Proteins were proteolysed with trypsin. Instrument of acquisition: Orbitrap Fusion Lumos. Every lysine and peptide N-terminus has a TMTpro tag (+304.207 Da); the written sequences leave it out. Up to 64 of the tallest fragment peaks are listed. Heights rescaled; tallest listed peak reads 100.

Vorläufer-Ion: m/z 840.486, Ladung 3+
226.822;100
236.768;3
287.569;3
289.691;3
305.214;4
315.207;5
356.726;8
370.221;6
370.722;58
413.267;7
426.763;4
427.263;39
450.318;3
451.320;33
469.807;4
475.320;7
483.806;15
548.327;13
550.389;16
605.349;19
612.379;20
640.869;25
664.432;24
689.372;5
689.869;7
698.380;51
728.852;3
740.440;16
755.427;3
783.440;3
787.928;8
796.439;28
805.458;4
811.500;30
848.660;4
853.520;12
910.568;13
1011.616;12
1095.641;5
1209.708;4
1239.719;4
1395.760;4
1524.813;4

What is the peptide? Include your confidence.
GLHQIIENADLTVFNVK
Certainty: 99%
Runners-up: none

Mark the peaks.
cleaved tag 305.214
b4++ 370.722
b5++ 427.263
y1 451.320
b2 475.320
b6++ 483.806
b7++ 548.327
y2 550.389
b8++ 605.349
b3 612.379
b9++ 640.869
y3 664.432
b10-H2O++ 689.372
b10-NH3++ 689.869
b10++ 698.380
b4 740.440
b12-H2O++ 796.439
y4 811.500
b5 853.520
y5 910.568
y6 1011.616
b7 1095.641
y8 1239.719
b10 1395.760

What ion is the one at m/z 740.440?
Ion b4 is the peak at m/z 740.440: the first 4 residues (GLHQ), charge 1+.

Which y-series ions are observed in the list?
y1, y2, y3, y4, y5, y6 and y8.

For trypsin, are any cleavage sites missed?
Zero.